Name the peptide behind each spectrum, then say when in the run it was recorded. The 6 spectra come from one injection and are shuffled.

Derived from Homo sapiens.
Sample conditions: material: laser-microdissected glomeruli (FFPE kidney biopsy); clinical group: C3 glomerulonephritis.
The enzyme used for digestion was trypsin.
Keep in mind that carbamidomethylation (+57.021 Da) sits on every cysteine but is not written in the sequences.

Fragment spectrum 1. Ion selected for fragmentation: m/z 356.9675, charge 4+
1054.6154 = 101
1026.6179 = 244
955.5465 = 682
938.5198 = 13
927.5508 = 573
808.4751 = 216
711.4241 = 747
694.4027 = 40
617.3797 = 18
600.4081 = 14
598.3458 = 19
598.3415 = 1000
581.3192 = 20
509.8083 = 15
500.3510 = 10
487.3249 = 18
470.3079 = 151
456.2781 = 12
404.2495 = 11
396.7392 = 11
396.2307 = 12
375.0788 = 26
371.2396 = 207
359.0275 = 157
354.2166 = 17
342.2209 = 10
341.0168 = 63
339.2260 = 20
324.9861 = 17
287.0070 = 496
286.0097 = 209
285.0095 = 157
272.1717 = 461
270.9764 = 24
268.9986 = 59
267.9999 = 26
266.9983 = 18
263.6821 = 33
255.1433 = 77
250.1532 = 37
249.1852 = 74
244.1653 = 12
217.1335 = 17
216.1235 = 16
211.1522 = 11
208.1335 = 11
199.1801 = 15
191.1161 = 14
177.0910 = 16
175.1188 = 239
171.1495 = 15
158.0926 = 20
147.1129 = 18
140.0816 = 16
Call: LRRGDLPFVVPR
Reliability: 99%
Runners-up: none
Peak annotations:
175.1188 y1
272.1717 y2
371.2396 y3
470.3079 y4
617.3797 y5
598.3415 b5
711.4241 b6
808.4751 b7
955.5465 b8
1054.6154 b9
158.0926 y1-NH3
255.1433 y2-NH3
354.2166 y3-NH3
581.3192 b5-NH3
694.4027 b6-NH3
396.2307 b7-NH3 2+
938.5198 b8-NH3
927.5508 a8
1026.6179 a9
RT: 46.0 min

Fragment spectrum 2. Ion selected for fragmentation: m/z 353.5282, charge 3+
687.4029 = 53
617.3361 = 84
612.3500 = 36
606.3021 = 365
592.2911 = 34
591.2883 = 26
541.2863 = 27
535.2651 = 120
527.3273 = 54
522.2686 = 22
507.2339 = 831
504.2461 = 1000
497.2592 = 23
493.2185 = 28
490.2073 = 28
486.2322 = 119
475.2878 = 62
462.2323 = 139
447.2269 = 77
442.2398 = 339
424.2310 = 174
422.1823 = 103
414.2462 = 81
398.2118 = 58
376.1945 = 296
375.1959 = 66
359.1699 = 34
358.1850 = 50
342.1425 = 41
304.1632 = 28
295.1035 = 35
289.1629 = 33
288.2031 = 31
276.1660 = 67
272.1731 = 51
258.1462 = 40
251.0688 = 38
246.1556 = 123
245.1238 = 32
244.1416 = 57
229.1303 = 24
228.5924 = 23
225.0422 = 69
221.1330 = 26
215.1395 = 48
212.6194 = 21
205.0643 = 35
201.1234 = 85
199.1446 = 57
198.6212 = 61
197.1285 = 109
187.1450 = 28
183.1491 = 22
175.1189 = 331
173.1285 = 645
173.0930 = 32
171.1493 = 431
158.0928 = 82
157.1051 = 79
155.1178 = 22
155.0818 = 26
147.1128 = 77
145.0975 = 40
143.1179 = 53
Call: RSPTLGASNR
Reliability: 99%
Runners-up: none
Peak annotations:
175.1189 y1
289.1629 y2
376.1945 y3
447.2269 y4
504.2461 y5
617.3361 y6
244.1416 b2
442.2398 b4
612.3500 b6
158.0928 y1-NH3
358.1850 y3-H2O
359.1699 y3-NH3
486.2322 y5-H2O
424.2310 b4-H2O
212.6194 b4-H2O 2+
414.2462 a4
RT: 14.3 min

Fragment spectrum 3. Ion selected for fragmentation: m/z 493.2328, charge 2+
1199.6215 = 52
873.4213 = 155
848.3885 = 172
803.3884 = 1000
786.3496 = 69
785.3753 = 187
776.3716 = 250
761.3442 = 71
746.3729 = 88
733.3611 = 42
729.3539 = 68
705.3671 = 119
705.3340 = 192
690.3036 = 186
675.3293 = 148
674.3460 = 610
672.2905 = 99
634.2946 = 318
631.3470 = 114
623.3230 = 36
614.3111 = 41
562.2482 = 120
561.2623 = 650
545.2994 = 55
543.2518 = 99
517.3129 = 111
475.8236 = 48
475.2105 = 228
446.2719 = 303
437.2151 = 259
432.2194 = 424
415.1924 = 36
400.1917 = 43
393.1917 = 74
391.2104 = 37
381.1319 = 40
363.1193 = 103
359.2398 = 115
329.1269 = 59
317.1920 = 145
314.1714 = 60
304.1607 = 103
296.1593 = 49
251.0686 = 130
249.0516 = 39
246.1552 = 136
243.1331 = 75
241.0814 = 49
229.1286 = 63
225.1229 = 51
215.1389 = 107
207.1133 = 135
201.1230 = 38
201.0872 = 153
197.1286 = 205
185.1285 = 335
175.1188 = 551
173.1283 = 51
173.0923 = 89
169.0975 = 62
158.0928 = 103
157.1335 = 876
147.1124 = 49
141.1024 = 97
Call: (pyro)-QLAEEDAAR
Reliability: 99%
Runners-up: none
Peak annotations:
175.1188 y1
246.1552 y2
317.1920 y3
432.2194 y4
561.2623 y5
690.3036 y6
761.3442 y7
225.1229 b2
296.1593 b3
158.0928 y1-NH3
229.1286 y2-NH3
415.1924 y4-NH3
543.2518 y5-H2O
672.2905 y6-H2O
207.1133 b2-H2O
197.1286 a2
314.1714 internal LAE
Probably co-isolated: IPACIAGER (2+), giving y2 304.1607, y5 545.2994, y6 705.3340, y7 776.3716, y8 873.4213
RT: 28.2 min

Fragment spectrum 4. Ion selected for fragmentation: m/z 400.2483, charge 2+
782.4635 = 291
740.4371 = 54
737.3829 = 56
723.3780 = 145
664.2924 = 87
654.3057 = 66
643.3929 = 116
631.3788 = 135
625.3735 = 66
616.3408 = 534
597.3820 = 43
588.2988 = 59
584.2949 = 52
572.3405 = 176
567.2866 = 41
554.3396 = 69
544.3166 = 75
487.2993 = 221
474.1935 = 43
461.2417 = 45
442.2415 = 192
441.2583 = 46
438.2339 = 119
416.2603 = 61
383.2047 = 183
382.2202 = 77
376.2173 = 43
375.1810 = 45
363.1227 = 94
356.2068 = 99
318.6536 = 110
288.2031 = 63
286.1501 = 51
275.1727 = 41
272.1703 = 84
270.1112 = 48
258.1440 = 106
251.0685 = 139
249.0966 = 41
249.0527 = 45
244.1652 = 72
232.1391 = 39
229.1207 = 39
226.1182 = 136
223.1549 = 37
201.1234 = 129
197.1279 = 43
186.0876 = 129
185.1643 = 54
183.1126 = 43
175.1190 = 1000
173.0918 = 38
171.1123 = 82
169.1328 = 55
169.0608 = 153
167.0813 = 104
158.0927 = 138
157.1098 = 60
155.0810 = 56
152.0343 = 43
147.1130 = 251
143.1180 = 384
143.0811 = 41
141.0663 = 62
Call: RVGGALAR
Reliability: 99%
Runners-up: none
Peak annotations:
175.1190 y1
487.2993 y5
544.3166 y6
643.3929 y7
441.2583 b5
554.3396 b6
625.3735 b7
157.1098 y1-H2O
158.0927 y1-NH3
597.3820 a7
186.0876 internal GGA
RT: 14.8 min

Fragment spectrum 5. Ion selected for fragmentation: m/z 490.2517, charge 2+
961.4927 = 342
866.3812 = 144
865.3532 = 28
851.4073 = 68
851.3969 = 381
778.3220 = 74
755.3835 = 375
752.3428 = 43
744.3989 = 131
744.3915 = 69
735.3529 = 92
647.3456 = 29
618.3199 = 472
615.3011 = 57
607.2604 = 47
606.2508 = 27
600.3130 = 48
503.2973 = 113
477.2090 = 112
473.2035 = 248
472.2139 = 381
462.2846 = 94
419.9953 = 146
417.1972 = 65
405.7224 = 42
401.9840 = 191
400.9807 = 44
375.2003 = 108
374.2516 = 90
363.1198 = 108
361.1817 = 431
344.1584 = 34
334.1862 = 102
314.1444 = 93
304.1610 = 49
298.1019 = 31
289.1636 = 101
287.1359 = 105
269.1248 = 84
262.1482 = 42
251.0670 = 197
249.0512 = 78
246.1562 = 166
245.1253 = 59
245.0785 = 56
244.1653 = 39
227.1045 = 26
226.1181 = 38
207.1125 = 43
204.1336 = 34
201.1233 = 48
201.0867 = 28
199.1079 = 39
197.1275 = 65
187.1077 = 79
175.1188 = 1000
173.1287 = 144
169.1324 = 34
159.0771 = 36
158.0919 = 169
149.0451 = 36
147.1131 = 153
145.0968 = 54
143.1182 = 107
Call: (pyro)-QLHDEARK
Reliability: 98%
Runners-up: none
Peak annotations:
147.1131 y1
374.2516 y3
503.2973 y4
618.3199 y5
755.3835 y6
477.2090 b4
606.2508 b5
417.1972 b7 2+
600.3130 y5-H2O
207.1125 b2-H2O
197.1275 a2
334.1862 a3
472.2139 internal DEAR
RT: 13.6 min

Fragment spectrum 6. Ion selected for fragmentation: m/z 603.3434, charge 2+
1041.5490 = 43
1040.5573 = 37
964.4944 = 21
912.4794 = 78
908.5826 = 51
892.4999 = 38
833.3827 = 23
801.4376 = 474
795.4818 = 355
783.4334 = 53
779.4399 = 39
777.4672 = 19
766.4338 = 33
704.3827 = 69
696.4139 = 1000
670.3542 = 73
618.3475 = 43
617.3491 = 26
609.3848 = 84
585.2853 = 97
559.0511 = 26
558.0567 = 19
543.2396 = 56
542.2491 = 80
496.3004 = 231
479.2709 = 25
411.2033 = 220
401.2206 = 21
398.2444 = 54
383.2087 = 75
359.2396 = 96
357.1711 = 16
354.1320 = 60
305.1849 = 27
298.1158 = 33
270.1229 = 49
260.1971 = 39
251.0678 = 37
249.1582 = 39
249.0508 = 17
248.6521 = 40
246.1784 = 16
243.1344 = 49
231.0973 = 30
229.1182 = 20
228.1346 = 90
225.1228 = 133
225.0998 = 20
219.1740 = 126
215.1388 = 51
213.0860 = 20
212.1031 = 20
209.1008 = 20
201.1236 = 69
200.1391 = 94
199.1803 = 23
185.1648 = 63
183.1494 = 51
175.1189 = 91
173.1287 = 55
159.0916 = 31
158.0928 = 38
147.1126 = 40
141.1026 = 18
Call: (pyro)-QWLVSIHAIR
Reliability: 99%
Runners-up: none
Peak annotations:
175.1189 y1
359.2396 y3
496.3004 y4
609.3848 y5
696.4139 y6
795.4818 y7
398.2444 y7 2+
298.1158 b2
411.2033 b3
158.0928 y1-NH3
479.2709 y4-NH3
777.4672 y7-H2O
270.1229 a2
383.2087 a3
173.1287 internal SI-CO
201.1236 internal SI
159.0916 W immonium
RT: 70.1 min